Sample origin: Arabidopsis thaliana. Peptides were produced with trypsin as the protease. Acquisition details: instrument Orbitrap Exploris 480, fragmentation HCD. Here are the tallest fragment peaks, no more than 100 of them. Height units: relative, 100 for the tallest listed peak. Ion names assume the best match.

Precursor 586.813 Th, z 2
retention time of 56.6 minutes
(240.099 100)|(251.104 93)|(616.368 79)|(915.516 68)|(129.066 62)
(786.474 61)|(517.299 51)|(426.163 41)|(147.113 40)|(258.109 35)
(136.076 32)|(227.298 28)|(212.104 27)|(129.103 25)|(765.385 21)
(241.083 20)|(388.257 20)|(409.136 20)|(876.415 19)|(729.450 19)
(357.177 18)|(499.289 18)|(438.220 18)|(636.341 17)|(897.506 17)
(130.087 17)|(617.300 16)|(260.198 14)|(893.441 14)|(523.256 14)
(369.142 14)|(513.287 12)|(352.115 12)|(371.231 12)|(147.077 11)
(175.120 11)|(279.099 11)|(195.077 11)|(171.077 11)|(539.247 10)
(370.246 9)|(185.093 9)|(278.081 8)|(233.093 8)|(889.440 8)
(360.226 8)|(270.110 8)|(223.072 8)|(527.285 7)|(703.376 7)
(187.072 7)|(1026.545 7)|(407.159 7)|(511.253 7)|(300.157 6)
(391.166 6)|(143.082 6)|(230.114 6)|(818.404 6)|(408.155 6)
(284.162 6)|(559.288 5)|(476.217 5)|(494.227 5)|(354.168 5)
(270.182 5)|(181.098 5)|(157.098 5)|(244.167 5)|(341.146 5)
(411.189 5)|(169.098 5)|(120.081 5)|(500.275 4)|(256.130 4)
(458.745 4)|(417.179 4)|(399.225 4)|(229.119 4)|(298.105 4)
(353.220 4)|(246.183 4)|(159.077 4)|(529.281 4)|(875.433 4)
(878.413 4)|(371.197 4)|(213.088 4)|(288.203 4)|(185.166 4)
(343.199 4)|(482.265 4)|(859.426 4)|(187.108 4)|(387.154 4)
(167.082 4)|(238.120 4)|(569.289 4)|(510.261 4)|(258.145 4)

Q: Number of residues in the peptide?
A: 10 residues long.

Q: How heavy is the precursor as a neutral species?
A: The m/z less the proton mass (1.00728), all multiplied by 2, is 1171.611 Da.

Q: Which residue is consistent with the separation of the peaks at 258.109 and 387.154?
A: The separation is 129.045, consistent with glutamate (E) at residue mass 129.043.

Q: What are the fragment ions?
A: 147.113 -> y(1) | 260.198 -> y(2) | 388.257 -> y(3) | 517.299 -> y(4) | 616.368 -> y(5) | 729.450 -> y(6) | 786.474 -> y(7) | 915.516 -> y(8) | 258.109 -> b(2) | 387.154 -> b(3) | 129.103 -> y(1)-H2O | 130.087 -> y(1)-NH3 | 370.246 -> y(3)-H2O | 371.231 -> y(3)-NH3 | 499.289 -> y(4)-H2O | 500.275 -> y(4)-NH3 | 897.506 -> y(8)-H2O | 1026.545 -> y(9)-NH3 | 513.287 -> y(9)-H2O++ | 240.099 -> b(2)-H2O | 241.083 -> b(2)-NH3 | 369.142 -> b(3)-H2O | 426.163 -> b(4)-H2O | 539.247 -> b(5)-H2O | 230.114 -> a(2) | 159.077 -> internal EG-CO | 187.072 -> internal EG | 229.119 -> internal VE | 270.182 -> internal GLV | 300.157 -> internal EGL | 357.177 -> internal VEQ | 399.225 -> internal EGLV

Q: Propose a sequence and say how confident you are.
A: EQEGLVEQLK, 0.99

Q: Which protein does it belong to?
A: Putative WEB family protein At1g65010, chloroplastic (At1g65010, F4I8B9), residues 283 to 292; number of other genes with the same peptide: 4.

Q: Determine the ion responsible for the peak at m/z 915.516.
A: Ion: y(8). m/z: 915.516. Corresponds to the last 8 residues (EGLVEQLK), charge 1+.

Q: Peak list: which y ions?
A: y1, y2, y3, y4, y5, y6, y7 and y8.

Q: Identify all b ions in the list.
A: b2 and b3.